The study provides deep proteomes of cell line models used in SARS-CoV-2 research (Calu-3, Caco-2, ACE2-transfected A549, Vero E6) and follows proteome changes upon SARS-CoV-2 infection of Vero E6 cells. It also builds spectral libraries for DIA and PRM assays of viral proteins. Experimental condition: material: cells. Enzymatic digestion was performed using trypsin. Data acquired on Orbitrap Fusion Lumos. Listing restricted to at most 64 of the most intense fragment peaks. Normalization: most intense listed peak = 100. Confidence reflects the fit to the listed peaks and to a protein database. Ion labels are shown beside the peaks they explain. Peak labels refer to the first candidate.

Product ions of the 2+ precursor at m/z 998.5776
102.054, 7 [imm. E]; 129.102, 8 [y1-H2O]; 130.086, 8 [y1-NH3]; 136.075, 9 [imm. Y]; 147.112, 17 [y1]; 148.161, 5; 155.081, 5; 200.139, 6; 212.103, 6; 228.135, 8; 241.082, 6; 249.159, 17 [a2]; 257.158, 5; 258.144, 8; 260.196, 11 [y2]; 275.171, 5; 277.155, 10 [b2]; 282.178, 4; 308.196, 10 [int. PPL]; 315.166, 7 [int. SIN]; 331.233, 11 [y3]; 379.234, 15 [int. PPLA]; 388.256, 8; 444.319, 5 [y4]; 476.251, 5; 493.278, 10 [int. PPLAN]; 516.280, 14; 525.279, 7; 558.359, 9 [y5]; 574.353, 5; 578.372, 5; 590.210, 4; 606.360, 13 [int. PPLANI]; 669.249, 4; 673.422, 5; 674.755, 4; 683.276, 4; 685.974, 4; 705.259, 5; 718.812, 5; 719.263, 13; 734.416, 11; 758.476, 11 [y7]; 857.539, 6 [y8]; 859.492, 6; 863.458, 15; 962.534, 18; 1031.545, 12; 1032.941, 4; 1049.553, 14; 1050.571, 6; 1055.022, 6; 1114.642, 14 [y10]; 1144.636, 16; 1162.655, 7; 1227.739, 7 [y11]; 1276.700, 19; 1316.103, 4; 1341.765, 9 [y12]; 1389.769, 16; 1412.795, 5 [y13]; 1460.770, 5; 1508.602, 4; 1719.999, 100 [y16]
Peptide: LYPPLANIQEVSINIAIK (prob. 99%)
Mods: none; Chemical formula: C93H154N22O26; Theoretical neutral mass: 1995.1405 Da; Error: +0.1 ppm; Intensity explained: 50%; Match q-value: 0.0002; Residues whose order the peaks leave open: L1-Y2, P3-L5, Q9-E10, S12-I13